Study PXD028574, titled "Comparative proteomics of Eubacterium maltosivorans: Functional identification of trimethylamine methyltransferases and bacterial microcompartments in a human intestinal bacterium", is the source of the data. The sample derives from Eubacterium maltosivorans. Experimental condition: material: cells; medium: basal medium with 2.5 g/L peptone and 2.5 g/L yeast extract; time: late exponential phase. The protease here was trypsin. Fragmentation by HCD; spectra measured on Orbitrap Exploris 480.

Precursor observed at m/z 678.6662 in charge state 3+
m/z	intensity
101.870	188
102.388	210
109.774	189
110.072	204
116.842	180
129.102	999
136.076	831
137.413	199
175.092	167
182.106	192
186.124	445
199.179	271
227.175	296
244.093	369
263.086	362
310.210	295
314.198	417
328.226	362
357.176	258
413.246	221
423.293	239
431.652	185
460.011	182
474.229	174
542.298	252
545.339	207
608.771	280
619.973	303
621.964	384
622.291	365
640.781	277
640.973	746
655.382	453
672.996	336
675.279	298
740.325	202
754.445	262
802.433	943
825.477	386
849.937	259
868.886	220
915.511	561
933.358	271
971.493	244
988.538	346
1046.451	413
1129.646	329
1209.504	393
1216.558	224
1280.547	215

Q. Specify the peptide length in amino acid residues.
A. It has 17 residues.

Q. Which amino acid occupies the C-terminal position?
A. Glutamate, symbol E.

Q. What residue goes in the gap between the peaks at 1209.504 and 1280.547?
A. That is a gap of 71.043, so it matches alanine (A) (residue mass 71.037).

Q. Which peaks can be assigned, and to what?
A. 263.086 is y2 +DE, 675.279 is y5 +HM(ox)K, 933.358 is y7 +EE, 1046.451 is y8 +I, 1209.504 is y9 +Y, 1280.547 is y10 +A, 640.781 is y10^2, 621.964 is y15^3, 640.973 is y16^3 +G, 413.246 is b4, 542.298 is b5 +E, 655.382 is b6 +I, 754.445 is b7 +V, 825.477 is b8 +A, 988.538 is b9 +Y, 740.325 is y6-CH4SO, 672.996 is p-NH3^3, 357.176 is int NEI, 110.072 is imm. H, 136.076 is imm. Y

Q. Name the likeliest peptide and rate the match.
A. IGKNEIVAYIEEHM(ox)KDE (prob. 0.98)